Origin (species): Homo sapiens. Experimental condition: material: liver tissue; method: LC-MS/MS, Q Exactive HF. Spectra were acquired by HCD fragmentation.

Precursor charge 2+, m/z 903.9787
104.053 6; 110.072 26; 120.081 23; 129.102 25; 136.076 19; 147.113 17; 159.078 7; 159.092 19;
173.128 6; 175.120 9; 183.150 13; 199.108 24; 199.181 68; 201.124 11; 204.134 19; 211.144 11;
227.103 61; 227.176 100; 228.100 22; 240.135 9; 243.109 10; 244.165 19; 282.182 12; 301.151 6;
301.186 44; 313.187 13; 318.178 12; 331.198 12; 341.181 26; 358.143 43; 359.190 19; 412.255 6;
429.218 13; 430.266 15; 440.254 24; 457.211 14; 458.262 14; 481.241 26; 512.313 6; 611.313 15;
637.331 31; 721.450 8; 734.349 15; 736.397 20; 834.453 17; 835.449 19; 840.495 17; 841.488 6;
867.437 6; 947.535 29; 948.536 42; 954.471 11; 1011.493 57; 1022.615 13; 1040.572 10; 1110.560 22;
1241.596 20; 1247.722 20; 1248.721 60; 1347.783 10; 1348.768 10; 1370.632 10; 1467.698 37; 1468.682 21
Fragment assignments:
imm. M 104.053
y1-H2O 129.102
imm. Y 136.076
y1 147.113
a2 199.181
y2 204.134
b2 227.176
y3-NH3 301.151
y3 318.178
int PEM 358.143
int PEMV 457.211
y4 481.241
y6 637.331
y14^2 734.349
y7 736.397
y8 867.437
y9 954.471
y10 1011.493
y11 1110.560
y12 1241.596
y13 1370.632
y14 1467.698
Suggested sequence: IILPEMVGSMVGVYNGK
Reliability: secure
Alternatives: n/a
Formula: C81H135N19O23S2; Calculated mass: 1805.9420 Da; Precursor mass error: +0.5 ppm; Intensity explained: 43%; Protein match: Small ribosomal subunit protein uS19 (RPS15, P62841); Residues: 84-100; Organism: Homo sapiens; Residues whose order the peaks leave open: G12-V13